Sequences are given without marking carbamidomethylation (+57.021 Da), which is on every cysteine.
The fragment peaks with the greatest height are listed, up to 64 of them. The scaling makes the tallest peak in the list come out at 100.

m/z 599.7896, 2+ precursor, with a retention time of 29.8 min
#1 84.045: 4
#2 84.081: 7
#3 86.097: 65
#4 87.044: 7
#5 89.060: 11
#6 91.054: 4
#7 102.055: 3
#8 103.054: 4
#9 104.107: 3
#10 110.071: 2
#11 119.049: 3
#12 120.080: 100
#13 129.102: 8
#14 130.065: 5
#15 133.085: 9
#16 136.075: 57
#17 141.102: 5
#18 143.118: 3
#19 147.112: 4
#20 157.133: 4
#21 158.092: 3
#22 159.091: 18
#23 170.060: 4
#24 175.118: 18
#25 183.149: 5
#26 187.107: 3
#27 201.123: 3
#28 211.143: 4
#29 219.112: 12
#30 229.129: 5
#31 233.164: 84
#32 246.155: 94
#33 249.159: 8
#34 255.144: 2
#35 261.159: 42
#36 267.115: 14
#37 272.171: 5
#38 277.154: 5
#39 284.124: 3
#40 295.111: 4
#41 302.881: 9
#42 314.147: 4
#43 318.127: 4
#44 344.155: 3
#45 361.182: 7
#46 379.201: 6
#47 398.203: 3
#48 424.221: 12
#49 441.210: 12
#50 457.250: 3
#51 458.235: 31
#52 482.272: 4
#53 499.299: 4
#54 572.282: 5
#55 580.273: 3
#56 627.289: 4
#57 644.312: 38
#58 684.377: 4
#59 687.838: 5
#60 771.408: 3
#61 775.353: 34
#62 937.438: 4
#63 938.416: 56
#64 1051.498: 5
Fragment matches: y1 = 175.118, y2 = 246.155, y3 = 361.182, y4 = 458.235, y5 = 644.312, y6 = 775.353, y7 = 938.416, y8 = 1051.498, b2 = 261.159, b3 = 424.221, y1-NH3 = 158.092, y2-NH3 = 229.129, y3-NH3 = 344.155, y4-NH3 = 441.210, y5-NH3 = 627.289, y5-NH3++ = 314.147, a2 = 233.164, internal LY-CO = 249.159, internal YM-CO = 267.115, internal LY = 277.154, internal PN(+0.98)A = 284.124, internal YM = 295.111, internal MW = 318.127, Imm-L/I = 86.097, Imm-F = 120.080, Imm-Y = 136.075, Imm-W = 159.091
Rank 1: FLYMWPN(+0.98)AR (near certain)
Chemical formula: C58H79N13O13S | Theoretical neutral mass: 1197.5641 Da | Mass error: +0.5 ppm | Share of listed intensity explained: 81% | Bonds covered: 8 of 8 | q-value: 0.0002 | From protein: Methylcrotonoyl-CoA carboxylase beta chain, mitochondrial (Mccc2, Q3ULD5) | Residues: 461-469 | Residues the ladder does not order: none

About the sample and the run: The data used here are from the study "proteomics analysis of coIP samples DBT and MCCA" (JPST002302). The specimen is from Mus musculus. Recorded for this sample: treatment: anti-MCCA antibody pull-down. Cleaved with trypsin. Which instrument and fragmentation? Q Exactive and HCD.